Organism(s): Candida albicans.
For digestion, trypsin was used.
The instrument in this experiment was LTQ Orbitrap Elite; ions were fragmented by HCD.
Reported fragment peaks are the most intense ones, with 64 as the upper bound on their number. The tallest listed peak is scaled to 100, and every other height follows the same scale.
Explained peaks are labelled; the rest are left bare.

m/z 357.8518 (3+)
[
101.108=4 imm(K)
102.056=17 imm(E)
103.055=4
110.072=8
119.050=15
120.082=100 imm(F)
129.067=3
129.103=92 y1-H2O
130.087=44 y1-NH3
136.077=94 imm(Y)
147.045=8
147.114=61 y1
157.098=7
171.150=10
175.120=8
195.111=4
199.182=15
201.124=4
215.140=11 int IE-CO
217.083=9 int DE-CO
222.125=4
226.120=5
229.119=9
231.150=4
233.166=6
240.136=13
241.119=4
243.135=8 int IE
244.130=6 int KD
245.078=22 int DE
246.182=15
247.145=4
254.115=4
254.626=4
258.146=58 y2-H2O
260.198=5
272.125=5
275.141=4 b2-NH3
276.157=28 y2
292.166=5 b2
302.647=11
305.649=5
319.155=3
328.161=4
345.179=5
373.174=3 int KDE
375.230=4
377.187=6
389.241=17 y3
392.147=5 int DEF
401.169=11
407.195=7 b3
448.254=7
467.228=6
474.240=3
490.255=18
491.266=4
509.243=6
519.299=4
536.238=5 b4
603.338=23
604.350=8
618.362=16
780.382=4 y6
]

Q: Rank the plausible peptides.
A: YKDEFIEK (0.99)

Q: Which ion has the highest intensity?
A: Peak m/z 120.082 -> imm(F): the immonium ion of phenylalanine.

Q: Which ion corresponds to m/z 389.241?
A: The peak at m/z 389.241 belongs to y3, i.e. the last 3 residues (IEK), charge 1+.

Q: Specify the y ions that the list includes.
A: y1, y2, y3 and y6.

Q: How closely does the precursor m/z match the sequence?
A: The error is +4.8 ppm relative to the theoretical m/z of 357.8501.